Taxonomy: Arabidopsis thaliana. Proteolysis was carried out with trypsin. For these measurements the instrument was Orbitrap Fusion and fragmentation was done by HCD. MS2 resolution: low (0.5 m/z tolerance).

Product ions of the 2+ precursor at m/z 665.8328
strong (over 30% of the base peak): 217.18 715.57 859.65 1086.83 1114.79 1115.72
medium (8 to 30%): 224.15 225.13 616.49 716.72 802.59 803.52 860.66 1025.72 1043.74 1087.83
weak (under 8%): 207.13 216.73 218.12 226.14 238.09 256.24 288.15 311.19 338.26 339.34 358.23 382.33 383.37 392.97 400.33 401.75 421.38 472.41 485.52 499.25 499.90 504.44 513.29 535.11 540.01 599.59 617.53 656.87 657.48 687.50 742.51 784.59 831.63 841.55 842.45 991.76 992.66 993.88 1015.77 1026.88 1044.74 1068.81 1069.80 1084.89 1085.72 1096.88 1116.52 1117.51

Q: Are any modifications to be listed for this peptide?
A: No modifications to list.

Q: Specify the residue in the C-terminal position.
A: Threonine, T.

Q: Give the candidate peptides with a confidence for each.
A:
1. RQTTEVSGPSAPT, 99%

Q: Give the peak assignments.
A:
y2 217.18
y5 472.41
b5 or y7 616.49
y8 715.57
y8 13C 716.72
b7-H2O 784.59
b7 802.59
b7 13C 803.52
a8 831.63
b8-H2O 841.55
b8 859.65
b8 13C 860.66
b10-H2O 1025.72
b10-H2O 13C 1026.88
b10 1043.74
b10 13C 1044.74
b11 1114.79
b11 13C 1115.72

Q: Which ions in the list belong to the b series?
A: b7, b8, b10 and b11.

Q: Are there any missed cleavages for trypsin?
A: 1, on the C-terminal side of R1.

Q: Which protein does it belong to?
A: Eukaryotic translation initiation factor 3 subunit A (TIF3A1, Q9LD55), residues 902 to 914; it is shared, with other genes numbering 3.